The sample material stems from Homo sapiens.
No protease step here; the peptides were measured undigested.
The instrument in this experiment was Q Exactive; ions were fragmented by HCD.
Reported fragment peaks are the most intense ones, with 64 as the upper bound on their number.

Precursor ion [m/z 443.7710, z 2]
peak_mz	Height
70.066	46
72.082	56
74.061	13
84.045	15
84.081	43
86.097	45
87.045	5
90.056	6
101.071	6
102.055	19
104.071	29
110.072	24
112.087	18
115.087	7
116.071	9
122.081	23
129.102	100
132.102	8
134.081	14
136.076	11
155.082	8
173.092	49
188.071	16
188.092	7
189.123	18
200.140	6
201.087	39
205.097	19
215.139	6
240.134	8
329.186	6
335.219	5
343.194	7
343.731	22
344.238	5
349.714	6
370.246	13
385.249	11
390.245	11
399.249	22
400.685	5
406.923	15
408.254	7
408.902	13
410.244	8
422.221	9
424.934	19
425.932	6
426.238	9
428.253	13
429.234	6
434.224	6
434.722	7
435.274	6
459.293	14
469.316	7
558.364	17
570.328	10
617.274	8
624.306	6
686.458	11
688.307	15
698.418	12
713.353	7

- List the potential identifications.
  AEKVAAKVA - confident

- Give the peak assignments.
  72.082  immonium V
173.092  a2
84.081  immonium K-17
201.087  b2
343.731  y7(2+)
399.249  b8(2+)
102.055  immonium E
189.123  y2
558.364  y6
84.045  immonium E-18
459.293  y5
428.253  b4
370.246  y4-18
698.418  b7
390.245  b8-18(2+)
686.458  y7
570.328  b6
410.244  b4-18
408.254  y8(2+)
329.186  b3
90.056  y1
349.714  b7(2+)
335.219  y7-17(2+)

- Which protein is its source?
  Fumarate hydratase, mitochondrial (FH, P07954), residues 290 to 298.

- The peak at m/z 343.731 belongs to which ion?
  Assignment for m/z 343.731: y7(2+), i.e. the last 7 residues (KVAAKVA), charge 2+.

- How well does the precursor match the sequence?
  The expected m/z is 443.7715, making the error -1.0 ppm.